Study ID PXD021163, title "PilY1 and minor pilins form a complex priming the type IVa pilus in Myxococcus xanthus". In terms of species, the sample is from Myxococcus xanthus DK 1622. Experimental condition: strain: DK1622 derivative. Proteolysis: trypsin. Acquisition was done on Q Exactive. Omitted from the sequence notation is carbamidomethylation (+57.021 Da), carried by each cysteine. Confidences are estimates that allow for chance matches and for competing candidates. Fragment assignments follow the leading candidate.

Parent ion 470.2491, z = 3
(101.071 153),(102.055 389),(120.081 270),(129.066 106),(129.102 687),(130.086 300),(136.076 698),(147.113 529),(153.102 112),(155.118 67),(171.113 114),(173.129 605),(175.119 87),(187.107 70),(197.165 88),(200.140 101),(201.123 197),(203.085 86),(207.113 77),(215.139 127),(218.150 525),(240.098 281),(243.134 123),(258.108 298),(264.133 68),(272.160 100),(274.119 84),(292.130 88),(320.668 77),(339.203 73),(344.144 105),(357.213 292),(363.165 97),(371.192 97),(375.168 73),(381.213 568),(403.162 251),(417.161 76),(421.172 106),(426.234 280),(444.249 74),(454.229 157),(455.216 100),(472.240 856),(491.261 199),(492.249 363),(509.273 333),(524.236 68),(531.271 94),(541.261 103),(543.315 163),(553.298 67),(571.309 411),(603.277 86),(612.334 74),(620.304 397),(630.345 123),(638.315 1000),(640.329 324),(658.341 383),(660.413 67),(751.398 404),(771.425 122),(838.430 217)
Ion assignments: 147.11 -> y1 +K, 218.15 -> y2 +A, 381.21 -> y3 +Y, 509.27 -> y4 +Q, 638.32 -> y5 +E, 751.40 -> y6 +L, 838.43 -> y7 +S, 357.21 -> b3 +KLD, 472.24 -> b4 +D, 571.31 -> b5 +V, 658.34 -> b6 +S, 771.43 -> b7 +L, 129.10 -> y1-18, 130.09 -> y1-17, 200.14 -> y2-18, 201.12 -> y2-17, 491.26 -> y4-18, 492.25 -> y4-17, 620.30 -> y5-18, 339.20 -> b3-18, 454.23 -> b4-18, 455.22 -> b4-17, 553.30 -> b5-18, 640.33 -> b6-18, 320.67 -> b6-18(2+), 444.25 -> a4, 543.32 -> a5, 630.35 -> a6, 187.11 -> internal VS, 215.14 -> internal LE-28, 240.10 -> internal EQ-18, 243.13 -> internal LE, 258.11 -> internal EQ, 264.13 -> internal QY-28, 292.13 -> internal QY, 344.14 -> internal LDD, 363.17 -> internal QYA, 371.19 -> internal LEQ, 403.16 -> internal EQY-18, 417.16 -> internal DDVS, 421.17 -> internal EQY, 101.07 -> imm(Q), 102.06 -> imm(E), 136.08 -> imm(Y)
Best match: KLDDVSLEQYAK
Reliability: 99%
PTMs: none
Formula: C62H101N15O22
Mass error: +0.6 ppm
Share of listed intensity explained: 82%
Backbone bonds with an ion: 9 of 11
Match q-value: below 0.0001
Residues the ladder does not order: K1-D3